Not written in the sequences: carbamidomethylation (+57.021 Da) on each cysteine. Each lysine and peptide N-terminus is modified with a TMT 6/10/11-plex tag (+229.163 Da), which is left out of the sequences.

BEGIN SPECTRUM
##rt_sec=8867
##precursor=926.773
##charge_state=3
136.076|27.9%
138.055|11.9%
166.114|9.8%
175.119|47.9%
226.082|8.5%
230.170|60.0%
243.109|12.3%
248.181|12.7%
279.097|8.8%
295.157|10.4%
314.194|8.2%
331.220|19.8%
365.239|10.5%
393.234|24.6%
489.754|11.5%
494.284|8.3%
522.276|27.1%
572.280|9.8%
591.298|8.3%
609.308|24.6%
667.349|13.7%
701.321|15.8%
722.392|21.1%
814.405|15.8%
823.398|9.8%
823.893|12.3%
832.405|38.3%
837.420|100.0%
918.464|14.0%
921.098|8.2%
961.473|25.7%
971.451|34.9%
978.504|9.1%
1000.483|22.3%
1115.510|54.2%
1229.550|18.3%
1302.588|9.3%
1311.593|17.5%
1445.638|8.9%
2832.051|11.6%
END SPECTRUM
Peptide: YESLDYDNSENQLFLEEERR
Conf.: 99%
Competing matches: none in contention
Formula: C117[13C]4H181N30[15N]O44
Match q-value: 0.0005
Protein's organism: Homo sapiens
Neutral mass: 2777.297 Da
Stretches of unproven order: S9-E10, N11-L13, F14-E16
Interpreted peaks:
- 175.119: y1
- 331.220: y2
- 166.114: y2^2+
- 295.157: y4^2+
- 978.504: y7
- 489.754: y7^2+
- 667.349: y10^2+
- 832.405: y13^2+
- 971.451: y15^2+
- 393.234: b1
- 522.276: b2
- 609.308: b3
- 722.392: b4
- 837.420: b5
- 1000.483: b6
- 1115.510: b7
- 1229.550: b8
- 1445.638: b10
- 314.194: y2-NH3
- 572.280: y4-NH3
- 701.321: y5-NH3
- 814.405: y6-NH3
- 961.473: y7-NH3
- 823.398: y13-H2O^2+
- 823.893: y13-NH3^2+
- 591.298: b3-H2O
- 365.239: a1
- 494.284: a2
- 921.098: parent-NH3^3+
- 243.109: NQ internal
- 279.097: DY internal
- 136.076: immonium Y
- 230.170: cleaved tag

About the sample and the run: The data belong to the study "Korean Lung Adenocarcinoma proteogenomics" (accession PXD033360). The sample originates from Homo sapiens. Sample details: material: lung tissue; clinical group: never-smoker lung adenocarcinoma without EGFR or ALK alteration; extract: tryptic peptides, high-pH reversed-phase fraction, global proteome; fraction: 7. The peptides come from proteins digested with trypsin. Measured on Q Exactive (HCD).